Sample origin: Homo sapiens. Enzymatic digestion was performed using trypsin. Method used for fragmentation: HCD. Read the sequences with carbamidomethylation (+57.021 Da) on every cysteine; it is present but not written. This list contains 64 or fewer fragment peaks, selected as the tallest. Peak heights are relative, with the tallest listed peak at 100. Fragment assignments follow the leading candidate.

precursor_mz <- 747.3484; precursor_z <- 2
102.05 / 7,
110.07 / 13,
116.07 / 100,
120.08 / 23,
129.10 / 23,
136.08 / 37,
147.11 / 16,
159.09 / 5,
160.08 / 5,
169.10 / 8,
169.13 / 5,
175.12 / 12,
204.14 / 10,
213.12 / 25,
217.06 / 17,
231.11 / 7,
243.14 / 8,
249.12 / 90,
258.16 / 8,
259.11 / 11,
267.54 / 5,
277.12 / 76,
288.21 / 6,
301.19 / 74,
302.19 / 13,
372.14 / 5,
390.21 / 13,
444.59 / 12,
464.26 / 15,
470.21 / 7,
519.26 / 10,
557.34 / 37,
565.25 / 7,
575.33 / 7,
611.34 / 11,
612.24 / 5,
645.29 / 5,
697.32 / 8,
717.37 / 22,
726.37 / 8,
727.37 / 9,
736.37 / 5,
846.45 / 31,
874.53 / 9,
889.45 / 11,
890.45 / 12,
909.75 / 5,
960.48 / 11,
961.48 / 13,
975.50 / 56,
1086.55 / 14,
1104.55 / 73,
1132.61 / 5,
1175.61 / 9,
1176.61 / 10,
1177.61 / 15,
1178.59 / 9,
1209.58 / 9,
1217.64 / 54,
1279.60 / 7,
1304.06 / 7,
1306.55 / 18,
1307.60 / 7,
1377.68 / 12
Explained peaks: imm(E) = 102.05, imm(Y) = 136.08, y1 = 175.12, a2 = 249.12, b2-H2O = 259.11, b2 = 277.12, y2 = 288.21, b3 = 390.21, y5 = 557.34, y6 = 717.37
Peptide matches:
- [+42.0106]-AYLEEECPATLR (confidence 99%)
Elemental formula: C64H100N16O23S
Monoisotopic mass: 1492.6868 Da
Share of listed intensity explained: 26%
Neutral mass: 1492.682 Da
Order taken from the database: A1-Y2, P8-T10